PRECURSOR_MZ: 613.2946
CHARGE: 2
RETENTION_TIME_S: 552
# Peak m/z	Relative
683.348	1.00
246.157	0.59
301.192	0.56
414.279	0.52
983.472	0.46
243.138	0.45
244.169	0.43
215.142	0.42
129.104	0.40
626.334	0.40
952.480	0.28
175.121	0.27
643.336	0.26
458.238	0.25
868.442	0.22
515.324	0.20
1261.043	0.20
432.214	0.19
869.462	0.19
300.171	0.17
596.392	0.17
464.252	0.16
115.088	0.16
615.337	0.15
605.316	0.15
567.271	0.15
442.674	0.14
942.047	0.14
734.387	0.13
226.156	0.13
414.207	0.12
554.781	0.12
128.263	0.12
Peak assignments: 175.12 y1, 246.16 y2, 458.24 y4, 626.33 y6, 683.35 y7, 868.44 y9, 983.47 y10, 243.14 b2, 215.14 a2
Peptide call: LEDGQGPAPDAR
Conf.: good
Elemental formula: C50H80N16O20 | Calculated monoisotopic mass: 1224.5735 Da | Explained intensity: 44% | Bond coverage: 7 of 11 | Neutral mass: 1224.575 Da | Order not fixed by the main ion series: L1-E2, G4-Q5, P7-A8, P9-D10

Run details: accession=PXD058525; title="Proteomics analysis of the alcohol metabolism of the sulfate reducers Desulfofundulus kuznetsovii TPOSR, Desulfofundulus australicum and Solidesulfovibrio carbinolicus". Experimental condition: material: cells; genotype: wild type; treatment: electron donor: ethanol; dose: 20 mM; medium: sulfate basal medium with cobalt and vitamin B12; time: mid-exponential phase. Digestion: trypsin. The mass spectrometer used was Orbitrap Exploris 480, with HCD as the fragmentation method.